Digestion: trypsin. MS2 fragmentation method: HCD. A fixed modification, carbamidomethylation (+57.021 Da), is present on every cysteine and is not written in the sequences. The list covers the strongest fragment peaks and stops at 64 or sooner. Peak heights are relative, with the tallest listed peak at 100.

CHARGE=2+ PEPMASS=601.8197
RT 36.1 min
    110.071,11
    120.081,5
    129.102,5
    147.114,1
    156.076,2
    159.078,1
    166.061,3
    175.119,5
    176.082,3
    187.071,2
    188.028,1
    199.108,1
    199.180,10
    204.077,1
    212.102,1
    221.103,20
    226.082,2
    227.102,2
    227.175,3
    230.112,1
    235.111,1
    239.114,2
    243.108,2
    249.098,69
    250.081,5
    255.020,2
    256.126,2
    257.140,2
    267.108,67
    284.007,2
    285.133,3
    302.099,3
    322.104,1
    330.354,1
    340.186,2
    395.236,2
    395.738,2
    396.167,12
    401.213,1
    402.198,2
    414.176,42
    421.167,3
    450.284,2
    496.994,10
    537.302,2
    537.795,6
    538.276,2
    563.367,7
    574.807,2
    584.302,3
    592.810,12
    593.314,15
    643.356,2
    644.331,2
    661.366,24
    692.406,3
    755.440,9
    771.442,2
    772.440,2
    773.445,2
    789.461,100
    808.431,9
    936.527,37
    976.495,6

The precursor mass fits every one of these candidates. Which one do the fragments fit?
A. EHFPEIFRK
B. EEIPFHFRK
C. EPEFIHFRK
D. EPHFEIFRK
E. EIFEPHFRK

EHFPEIFRK, labeled A. b and y ion matches: 10 for A, 3 for B, 4 for C, 6 for D and 3 for E.

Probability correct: 99%
Peak assignments:
147.114  y1
450.284  y3
563.367  y4
692.406  y5
789.461  y6
395.236  y6++
936.527  y7
537.302  y8++
267.108  b2
414.176  b3
129.102  y1-H2O
771.442  y6-H2O
772.440  y6-NH3
249.098  b2-H2O
396.167  b3-H2O
239.114  a2
592.810  precursor-H2O++
593.314  precursor-NH3++
199.108  internal-PE-CO
227.102  internal-PE
257.140  internal-HF-CO
285.133  internal-HF
340.186  internal-PEI
643.356  internal-PEIFR
110.071  imm. H
120.081  imm. F
395.738  y6++ 13C
773.445  y6-NH3 13C